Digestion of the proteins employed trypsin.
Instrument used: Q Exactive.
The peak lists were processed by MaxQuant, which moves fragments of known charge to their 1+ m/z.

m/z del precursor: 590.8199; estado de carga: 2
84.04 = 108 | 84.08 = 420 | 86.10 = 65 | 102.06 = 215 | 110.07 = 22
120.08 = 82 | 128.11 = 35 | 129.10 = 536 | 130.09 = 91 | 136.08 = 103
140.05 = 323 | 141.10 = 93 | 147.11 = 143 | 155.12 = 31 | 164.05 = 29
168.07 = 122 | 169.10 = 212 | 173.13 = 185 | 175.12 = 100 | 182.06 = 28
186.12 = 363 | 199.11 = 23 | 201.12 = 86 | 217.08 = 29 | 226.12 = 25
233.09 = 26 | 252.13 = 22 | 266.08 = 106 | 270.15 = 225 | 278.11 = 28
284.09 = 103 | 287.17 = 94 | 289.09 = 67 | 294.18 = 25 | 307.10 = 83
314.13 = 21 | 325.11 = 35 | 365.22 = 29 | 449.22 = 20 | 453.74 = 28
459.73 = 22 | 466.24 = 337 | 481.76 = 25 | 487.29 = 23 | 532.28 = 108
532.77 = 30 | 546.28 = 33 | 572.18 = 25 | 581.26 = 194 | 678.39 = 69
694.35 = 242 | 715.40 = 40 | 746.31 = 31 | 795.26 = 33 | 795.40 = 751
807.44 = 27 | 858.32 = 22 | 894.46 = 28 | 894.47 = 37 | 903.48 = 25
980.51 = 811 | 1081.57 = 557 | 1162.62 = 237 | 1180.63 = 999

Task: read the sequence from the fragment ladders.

The precursor's neutral mass is 1179.625 Da, given m/z 590.8199 and charge 2+.

With water plus a proton (19.018) as the starting point, the y ladder from the C-terminus reads:
y1 175.12: +156.10 = R
y3 466.24: +291.12 = a gap that fits Q + Y (order open)
y4 581.26: +115.02 = D
y5 694.35: +113.09 = L/I
y6 795.40: +101.05 = T
y7 980.51: +185.11 = K(+57.02)
y8 1081.57: +101.06 = T
Going from the last y ion to the whole peptide (MH+): 99.06 = V

b ladder, read from the N-terminal end, beginning with a proton (1.007):
b2 201.12: +200.11 = a gap that fits L/I + S, or T + V (order open)
b(n) 487.29: +286.17 = a stretch of undetermined residues
b(n) 715.40: +228.11 = a gap that fits D + L/I, or E + V, or M + P (order open)
The gap from the last b ion to the whole peptide (MH+, less water) is 447.22, which corresponds to a stretch of undetermined residues

Combined: VTK[Carbamidomethyl]TLD[291.12]R. These steps give only the mass of each gap. L is written for L/I.

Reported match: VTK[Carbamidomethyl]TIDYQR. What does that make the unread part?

YQ accounts for the 291.12 gap (calc. 291.122).
Its calculated mass is 1179.625 Da, and the precursor gives 1179.625.

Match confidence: probable, 90%
Assigned peaks:
* 1180.63 = precursor
* 980.51 = y7
* 795.40 = y6
* 1081.57 = y8
* 466.24 = y3
* 694.35 = y5
* 581.26 = y4
* 173.13 = a2
* 84.04 = Imm-Q-NH3
* 532.28 = y8-H2O++
* 136.08 = Imm-Y
* 175.12 = y1
* 287.17 = internal TK[Carbamidomethyl]
* 201.12 = b2
* 86.10 = Imm-L/I
* 715.40 = b6
* 532.77 = y8-NH3++
* 481.76 = y7-H2O++
* 487.29 = b4
* 449.22 = y3-NH3